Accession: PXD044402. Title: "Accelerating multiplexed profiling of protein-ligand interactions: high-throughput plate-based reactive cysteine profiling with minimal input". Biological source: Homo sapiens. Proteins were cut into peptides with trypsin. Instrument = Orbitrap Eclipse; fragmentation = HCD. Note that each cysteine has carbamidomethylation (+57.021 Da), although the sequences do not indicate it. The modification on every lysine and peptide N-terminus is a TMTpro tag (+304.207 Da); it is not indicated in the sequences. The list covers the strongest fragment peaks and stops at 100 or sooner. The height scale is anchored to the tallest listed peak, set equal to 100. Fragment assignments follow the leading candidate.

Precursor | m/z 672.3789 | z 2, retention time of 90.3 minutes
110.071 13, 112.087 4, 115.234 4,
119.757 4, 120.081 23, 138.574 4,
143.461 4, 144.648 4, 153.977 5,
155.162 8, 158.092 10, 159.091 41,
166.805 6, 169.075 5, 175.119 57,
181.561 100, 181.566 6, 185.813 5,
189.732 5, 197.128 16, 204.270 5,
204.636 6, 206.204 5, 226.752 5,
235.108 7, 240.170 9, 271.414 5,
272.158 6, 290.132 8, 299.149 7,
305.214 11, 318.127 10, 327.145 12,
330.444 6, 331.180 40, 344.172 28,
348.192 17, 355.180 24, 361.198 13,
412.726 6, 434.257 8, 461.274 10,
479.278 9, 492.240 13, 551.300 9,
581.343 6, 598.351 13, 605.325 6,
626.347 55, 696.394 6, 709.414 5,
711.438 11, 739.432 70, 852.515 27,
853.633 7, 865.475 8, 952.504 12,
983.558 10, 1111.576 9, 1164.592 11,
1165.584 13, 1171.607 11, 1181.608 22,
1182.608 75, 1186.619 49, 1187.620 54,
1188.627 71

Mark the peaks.
112.087 [R-17 immonium], 120.081 [F immonium], 158.092 [y1-17], 159.091 [W immonium], 175.119 [y1], 305.214 [intact tag], 344.172 [y2-17], 348.192 [internal SFL], 361.198 [y2], 461.274 [internal SFLI], 479.278 [b2], 492.240 [y3], 598.351 [a3], 605.325 [y4], 626.347 [b3], 711.438 [a4], 739.432 [b4], 852.515 [b5], 865.475 [y6], 952.504 [y7], 983.558 [b6]

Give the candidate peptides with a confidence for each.
SSFLIMWR (99%)

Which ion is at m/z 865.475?
m/z 865.475 is assigned as y6, that is, the last 6 residues (FLIMWR), charge 1+.

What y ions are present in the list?
y1, y2, y3, y4, y6 and y7.

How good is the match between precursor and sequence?
With a calculated m/z of 672.3769, the error comes to +3.0 ppm.

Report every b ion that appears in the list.
b2, b3, b4, b5 and b6.